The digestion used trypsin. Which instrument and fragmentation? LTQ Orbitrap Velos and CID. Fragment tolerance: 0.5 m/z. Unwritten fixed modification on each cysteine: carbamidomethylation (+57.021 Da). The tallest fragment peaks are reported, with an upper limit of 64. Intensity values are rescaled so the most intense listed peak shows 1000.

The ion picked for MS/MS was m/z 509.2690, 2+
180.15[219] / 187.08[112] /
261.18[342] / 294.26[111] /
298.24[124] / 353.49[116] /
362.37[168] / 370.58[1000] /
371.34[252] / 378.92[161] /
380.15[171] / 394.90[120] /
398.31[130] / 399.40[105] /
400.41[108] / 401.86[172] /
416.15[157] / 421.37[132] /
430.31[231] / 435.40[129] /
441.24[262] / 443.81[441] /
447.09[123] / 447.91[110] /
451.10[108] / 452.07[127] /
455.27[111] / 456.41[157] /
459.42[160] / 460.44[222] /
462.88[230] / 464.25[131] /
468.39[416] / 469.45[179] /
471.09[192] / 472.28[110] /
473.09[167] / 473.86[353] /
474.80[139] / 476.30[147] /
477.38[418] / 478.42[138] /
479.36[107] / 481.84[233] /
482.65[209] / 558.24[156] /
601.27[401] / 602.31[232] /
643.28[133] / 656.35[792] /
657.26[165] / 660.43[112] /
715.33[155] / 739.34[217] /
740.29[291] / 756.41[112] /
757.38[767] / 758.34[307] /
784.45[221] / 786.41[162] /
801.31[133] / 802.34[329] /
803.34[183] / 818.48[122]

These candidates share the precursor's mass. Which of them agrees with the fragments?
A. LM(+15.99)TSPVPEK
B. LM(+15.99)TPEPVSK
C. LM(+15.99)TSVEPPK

B.

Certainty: 0.95
Interpreted peaks:
m/z 261.18: b2
m/z 430.31: y4
m/z 441.24: b4-H2O
m/z 656.35: y6
m/z 657.26: y6 iso1
m/z 757.38: y7
m/z 758.34: y7 iso1
m/z 784.45: b7